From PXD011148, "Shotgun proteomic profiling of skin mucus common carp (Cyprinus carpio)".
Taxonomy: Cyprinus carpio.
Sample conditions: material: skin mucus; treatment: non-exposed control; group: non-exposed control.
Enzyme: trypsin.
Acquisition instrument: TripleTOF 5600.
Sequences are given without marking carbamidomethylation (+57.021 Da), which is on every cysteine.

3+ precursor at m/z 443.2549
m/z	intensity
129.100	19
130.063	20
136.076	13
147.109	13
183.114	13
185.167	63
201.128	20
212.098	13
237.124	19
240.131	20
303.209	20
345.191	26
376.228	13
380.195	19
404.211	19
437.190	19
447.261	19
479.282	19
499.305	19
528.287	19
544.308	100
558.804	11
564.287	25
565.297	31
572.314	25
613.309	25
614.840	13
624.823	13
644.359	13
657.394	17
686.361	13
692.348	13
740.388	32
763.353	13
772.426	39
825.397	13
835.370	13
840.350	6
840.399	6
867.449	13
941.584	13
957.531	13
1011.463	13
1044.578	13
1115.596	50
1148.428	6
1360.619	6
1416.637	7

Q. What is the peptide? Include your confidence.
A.
#1 VIASGKDLPAASAK, 0.99

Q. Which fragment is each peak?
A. y5 447.261, y6 +P 544.308, y7 +L 657.394, y8 +D 772.426, y10 +GK 957.531, y11 +S 1044.578, y12 +A 1115.596, y13^2 +I 614.840, y1-H2O 129.100, a2 185.167

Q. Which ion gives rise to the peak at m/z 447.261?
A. mz=447.261; ion=y5; description=the last 5 residues (AASAK), charge 1+

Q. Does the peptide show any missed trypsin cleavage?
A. Count: 1. Location: after K6.

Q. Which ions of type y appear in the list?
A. y5, y6, y7, y8, y10, y11, y12 and y13.